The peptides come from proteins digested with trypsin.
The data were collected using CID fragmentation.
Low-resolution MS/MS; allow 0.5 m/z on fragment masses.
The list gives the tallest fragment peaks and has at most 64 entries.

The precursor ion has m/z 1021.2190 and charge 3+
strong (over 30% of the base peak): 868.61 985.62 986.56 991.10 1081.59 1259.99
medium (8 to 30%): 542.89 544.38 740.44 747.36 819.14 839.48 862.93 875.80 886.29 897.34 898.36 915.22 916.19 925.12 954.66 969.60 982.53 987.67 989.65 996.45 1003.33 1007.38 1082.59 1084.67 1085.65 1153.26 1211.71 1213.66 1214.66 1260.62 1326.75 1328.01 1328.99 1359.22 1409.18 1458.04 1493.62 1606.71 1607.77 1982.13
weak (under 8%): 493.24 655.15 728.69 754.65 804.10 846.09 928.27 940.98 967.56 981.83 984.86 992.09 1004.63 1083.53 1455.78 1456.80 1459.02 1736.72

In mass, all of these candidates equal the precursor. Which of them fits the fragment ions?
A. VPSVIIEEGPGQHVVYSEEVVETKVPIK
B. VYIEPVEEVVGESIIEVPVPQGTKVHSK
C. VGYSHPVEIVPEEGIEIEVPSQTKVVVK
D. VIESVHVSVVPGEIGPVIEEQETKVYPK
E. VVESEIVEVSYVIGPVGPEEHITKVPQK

(C)

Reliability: firm
What each peak is:
y9 985.62
y9++ 493.24
y10 +V 1084.67
y11 +E 1213.66
y12 +I 1326.75
y13 +E 1455.78
y13++ 728.69
y18++ 991.10
y23++ 1259.99
y25+++ +SH 915.22
y26+++ +Y 969.60
b5 544.38
b7 +PV 740.44
b9 +EI 982.53
b10 +V 1081.59
b14 1493.62
b14++ 747.36
b15 +I 1606.71
b15++ 804.10
b16++ +E 868.61
b17++ +I 925.12
b18++ +E 989.65
b25++ 1359.22
b26++ +V 1409.18
y9-H2O 967.56
b17-H2O++ 916.19
y10++ or y15+++ 542.89
y9 isotope 986.56
b10 isotope 1082.59
y10 isotope 1085.65
b15 isotope 1607.77